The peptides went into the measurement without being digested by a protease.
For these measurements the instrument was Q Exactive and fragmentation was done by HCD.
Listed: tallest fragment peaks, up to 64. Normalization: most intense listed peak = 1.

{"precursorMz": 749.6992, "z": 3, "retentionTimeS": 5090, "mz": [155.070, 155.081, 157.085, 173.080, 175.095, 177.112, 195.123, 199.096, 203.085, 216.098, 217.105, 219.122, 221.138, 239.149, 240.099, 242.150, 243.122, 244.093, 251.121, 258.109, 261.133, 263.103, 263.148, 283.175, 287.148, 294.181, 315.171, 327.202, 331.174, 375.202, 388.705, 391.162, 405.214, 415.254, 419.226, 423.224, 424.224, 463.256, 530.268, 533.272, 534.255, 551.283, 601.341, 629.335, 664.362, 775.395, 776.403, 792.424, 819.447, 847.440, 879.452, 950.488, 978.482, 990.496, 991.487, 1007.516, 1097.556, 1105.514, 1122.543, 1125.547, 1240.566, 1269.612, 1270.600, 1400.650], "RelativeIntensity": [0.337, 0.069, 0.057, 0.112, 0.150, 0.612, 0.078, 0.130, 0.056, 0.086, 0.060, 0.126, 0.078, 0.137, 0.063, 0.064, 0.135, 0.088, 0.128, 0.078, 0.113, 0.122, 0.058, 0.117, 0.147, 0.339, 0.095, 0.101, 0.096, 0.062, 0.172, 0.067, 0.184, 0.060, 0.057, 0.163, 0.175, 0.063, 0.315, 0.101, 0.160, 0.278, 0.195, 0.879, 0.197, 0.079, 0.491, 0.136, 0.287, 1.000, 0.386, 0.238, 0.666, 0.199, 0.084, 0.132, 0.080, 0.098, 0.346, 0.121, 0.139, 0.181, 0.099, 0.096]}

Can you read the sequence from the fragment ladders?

With m/z 749.6992 and charge 3+, the precursor has a neutral mass of 2246.076 Da.

The y ladder begins at 19.018 (water plus a proton) and is read from the C-terminus:
y2 294.181: +275.163 = a gap that could be F + K
y3 423.224: +129.043 = E
y4 551.283: +128.059 = Q
y5 664.362: +113.079 = L/I
y6 792.424: +128.062 = Q
y7 879.452: +87.028 = S
y8 1007.516: +128.064 = Q
y9 1122.543: +115.027 = D
y10 1269.612: +147.069 = F
y11 1400.650: +131.038 = M
From the last y ion to the intact peptide (MH+): 846.43 = residues not identified by this step

The b-ion series, read from the N-terminus, with a start of 1.007 (one proton):
b? 530.268: +529.261 = residues not identified by this step
b? 629.335: +99.067 = V
b? 776.403: +147.068 = F
b? 847.440: +71.037 = A
b? 978.482: +131.042 = M
b? 1125.547: +147.065 = F
b? 1240.566: +115.019 = D

The steps fix {529.261}VFAMFDQSQLQE{275.163}, where a mass stands for residues that they leave open. L is written for L/I.

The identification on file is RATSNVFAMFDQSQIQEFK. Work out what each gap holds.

- RATSN: calculated 529.261, observed 529.261
- FK: calculated 275.163, observed 275.163
Calculated mass 2246.079 Da; observed 2246.076 Da.

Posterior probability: 0.99
Ions assigned: 294.181 is y2; 423.224 is y3; 551.283 is y4; 664.362 is y5; 792.424 is y6; 879.452 is y7; 1007.516 is y8; 1122.543 is y9; 1269.612 is y10; 1400.650 is y11; 530.268 is b5; 629.335 is b6; 315.171 is b6 2+; 776.403 is b7; 388.705 is b7 2+; 847.440 is b8; 424.224 is b8 2+; 978.482 is b9; 1125.547 is b10; 1240.566 is b11; 405.214 is y3-H2O; 533.272 is y4-H2O; 534.255 is y4-NH3; 775.395 is y6-NH3; 990.496 is y8-NH3; 1105.514 is y9-NH3; 601.341 is a6; 819.447 is a8; 950.488 is a9; 1097.556 is a10; 203.085 is internal-AM; 216.098 is internal-QS; 240.099 is internal-QE-H2O; 242.150 is internal-QI; 244.093 is internal-DQ; 258.109 is internal-QE; 263.103 is internal-FD; 391.162 is internal-FDQ